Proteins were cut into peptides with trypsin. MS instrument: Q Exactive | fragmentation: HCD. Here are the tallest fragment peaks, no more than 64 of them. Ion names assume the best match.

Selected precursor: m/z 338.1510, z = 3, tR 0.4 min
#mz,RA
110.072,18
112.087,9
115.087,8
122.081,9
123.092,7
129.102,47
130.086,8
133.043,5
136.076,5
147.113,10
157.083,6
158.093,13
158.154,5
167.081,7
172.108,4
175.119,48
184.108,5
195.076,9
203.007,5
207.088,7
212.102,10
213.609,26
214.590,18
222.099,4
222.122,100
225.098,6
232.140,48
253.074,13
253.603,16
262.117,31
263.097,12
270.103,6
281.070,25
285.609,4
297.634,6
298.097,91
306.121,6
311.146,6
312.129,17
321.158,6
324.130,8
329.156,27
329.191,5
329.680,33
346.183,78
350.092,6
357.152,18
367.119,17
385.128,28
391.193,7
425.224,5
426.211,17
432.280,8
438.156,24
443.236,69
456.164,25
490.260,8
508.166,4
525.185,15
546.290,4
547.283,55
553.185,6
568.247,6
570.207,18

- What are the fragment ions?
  {"H immonium": 110.072, "R-NH3 immonium": 112.087, "a1": 133.043, "y1-NH3": 158.093, "y1": 175.119, "NP-CO internal": 184.108, "HS-H2O internal": 207.088, "NP internal": 212.102, "y4-NH3²⁺": 213.609, "y4²⁺": 222.122, "HS internal": 225.098, "y2": 232.140, "a2": 270.103, "b5²⁺": 285.609, "b2": 298.097, "y3-NH3": 329.156, "y3": 346.183, "b3-H2O": 367.119, "b3": 385.128, "y4-H2O": 425.224, "y4-NH3": 426.211, "b4-H2O": 438.156, "y4": 443.236, "b4": 456.164, "b5-NH3": 553.185, "b5": 570.207}

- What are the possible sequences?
  C[Carbamidomethyl]HSANPNGR
ID confidence: firm, 99%

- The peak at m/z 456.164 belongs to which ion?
  m/z 456.164 is assigned as b4, that is, the first 4 residues (CHSA), charge 1+.

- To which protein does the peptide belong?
  Fibrinogen beta chain (LOC106578170, A0A1S3NAJ7), residues 432 to 440 (not unique: other genes encoding it, 1).

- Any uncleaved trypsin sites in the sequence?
  No.